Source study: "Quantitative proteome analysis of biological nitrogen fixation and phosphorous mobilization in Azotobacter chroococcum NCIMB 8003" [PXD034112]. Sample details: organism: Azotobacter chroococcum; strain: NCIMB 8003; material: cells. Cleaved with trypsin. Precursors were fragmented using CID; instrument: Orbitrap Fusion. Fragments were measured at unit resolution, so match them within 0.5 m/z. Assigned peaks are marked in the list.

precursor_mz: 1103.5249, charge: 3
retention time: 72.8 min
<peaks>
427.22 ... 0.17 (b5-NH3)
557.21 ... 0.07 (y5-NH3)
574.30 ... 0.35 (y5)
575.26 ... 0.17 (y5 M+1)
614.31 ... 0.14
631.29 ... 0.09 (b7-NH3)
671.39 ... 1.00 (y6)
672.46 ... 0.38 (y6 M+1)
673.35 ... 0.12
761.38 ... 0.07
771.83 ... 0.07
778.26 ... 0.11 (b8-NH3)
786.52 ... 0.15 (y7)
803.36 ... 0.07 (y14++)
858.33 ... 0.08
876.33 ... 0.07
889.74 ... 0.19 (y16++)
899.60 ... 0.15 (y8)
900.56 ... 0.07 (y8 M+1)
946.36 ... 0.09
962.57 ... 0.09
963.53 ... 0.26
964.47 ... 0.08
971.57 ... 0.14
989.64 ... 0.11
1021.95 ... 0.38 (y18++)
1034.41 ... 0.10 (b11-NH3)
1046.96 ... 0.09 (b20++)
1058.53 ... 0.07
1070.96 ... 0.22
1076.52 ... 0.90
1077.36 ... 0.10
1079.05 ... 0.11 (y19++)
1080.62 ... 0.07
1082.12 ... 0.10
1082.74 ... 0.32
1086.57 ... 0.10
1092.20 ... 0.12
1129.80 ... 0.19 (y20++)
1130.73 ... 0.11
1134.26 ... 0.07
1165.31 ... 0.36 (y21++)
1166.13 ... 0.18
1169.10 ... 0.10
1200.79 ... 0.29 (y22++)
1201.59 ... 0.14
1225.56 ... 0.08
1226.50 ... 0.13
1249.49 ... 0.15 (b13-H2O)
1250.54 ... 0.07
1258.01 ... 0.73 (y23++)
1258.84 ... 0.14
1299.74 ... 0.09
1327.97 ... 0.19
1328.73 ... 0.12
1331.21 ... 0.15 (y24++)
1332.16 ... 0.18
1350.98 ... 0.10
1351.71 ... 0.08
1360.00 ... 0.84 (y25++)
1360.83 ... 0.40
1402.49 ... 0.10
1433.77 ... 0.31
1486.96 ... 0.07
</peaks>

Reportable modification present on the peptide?
Yes, it carries oxidation on M18 and oxidation on M21.

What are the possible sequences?
QGSGNFGFNAATDTYGDM(+15.99)IEM(+15.99)GILDPAKVTR
Confidence: almost certain
Competing matches: n/a

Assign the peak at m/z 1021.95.
The ion at m/z 1021.95 is y18++, corresponding to the last 18 residues (TYGDMIEMGILDPAKVTR), charge 2+.

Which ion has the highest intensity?
Peak m/z 671.39 -> y6: the last 6 residues (PAKVTR), charge 1+.

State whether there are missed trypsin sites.
1 missed: after K28.

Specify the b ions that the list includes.
b20.